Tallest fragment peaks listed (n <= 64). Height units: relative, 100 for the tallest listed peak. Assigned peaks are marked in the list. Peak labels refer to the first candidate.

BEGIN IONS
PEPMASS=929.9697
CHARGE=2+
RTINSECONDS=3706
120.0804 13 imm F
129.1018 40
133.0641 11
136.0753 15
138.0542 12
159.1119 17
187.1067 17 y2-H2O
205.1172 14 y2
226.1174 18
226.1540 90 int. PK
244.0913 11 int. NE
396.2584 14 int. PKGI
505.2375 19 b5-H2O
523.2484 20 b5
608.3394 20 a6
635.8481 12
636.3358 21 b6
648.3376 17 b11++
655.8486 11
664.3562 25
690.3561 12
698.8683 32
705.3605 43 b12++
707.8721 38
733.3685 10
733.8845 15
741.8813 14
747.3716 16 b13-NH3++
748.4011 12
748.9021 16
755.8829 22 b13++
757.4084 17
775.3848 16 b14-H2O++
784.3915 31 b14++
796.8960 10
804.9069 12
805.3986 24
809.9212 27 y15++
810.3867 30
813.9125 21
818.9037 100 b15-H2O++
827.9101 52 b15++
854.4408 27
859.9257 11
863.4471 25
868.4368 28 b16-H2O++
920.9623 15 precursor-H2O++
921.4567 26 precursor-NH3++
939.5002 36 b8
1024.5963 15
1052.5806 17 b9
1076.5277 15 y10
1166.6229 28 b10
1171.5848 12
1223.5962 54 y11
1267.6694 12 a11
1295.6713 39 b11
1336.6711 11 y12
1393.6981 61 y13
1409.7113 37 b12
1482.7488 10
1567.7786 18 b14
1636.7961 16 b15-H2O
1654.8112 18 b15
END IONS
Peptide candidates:
  [Gln->pyro-Glu]-QEPKGIFRINENTGSVS (99%)
Elemental formula: C80H127N23O28
Theoretical neutral mass: 1857.9221 Da
Backbone bonds with an ion: 13 of 16
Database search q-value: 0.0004
From protein: Cadherin-13 (CDH13, P55290)
Location: 182-198
Precursor neutral mass: 1857.925 Da

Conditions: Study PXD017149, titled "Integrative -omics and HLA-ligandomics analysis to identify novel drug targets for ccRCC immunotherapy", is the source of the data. Organism of origin: Homo sapiens. Recorded for this sample: material: tumor tissue; clinical group: clear cell renal cell carcinoma; extract: HLA class II peptides (Tü39 and L243 immunoprecipitation). The peptides under study were measured in the absence of a protease digestion step. MS2 spectra: HCD, acquired on LTQ Orbitrap.